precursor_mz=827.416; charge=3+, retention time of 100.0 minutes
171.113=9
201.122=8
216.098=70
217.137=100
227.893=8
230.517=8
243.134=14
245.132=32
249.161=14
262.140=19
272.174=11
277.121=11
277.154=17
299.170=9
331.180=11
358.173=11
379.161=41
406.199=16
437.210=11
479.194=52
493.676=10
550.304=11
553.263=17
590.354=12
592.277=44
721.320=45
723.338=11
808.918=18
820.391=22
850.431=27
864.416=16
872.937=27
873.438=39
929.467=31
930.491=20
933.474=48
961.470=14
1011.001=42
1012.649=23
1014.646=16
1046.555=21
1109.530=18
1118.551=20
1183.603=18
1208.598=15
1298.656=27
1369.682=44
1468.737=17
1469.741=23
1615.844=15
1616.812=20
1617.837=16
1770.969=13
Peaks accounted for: 262.140 (y2 +DK), 479.194 (y4 +GC[Carbamidomethyl]), 592.277 (y5 +L), 721.320 (y6 +E), 820.391 (y7 +V), 933.474 (y8 +L), 1046.555 (y9 +L), 1183.603 (y10 +H), 1298.656 (y11 +D), 1369.682 (y12 +A), 1468.737 (y13 +V), 1615.844 (y14 +F), 872.937 (y15++ +E), 929.467 (y16++ +I), 1011.001 (y17++ +Y), 1118.551 (y19++ +SQ), 245.132 (b2 +LM), 864.416 (y15-NH3++), 1109.530 (y19-H2O++), 217.137 (a2), 171.113 (int. VA), 216.098 (int. SQ), 243.134 (int. IE), 249.161 (int. YI-CO), 277.121 (int. EF), 277.154 (int. YI), 379.161 (int. SQY), 406.199 (int. YIE), 553.263 (int. YIEF), 873.438 (y15++ isotope), 1469.741 (y13 isotope)
Rank 1: LMSQYIEFVADHLLVELGC[Carbamidomethyl]DK, 99%
Elemental formula: C111H174N26O34S2 | Backbone bonds with an ion: 16 of 20 | Precursor neutral mass: 2479.226 Da | Residues the ladder does not order: L1-M2, S3-Q4, G18-C19, D20-K21

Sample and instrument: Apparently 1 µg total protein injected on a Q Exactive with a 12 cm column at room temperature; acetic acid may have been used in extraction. Digestion: trypsin. Fragmentation mode: HCD.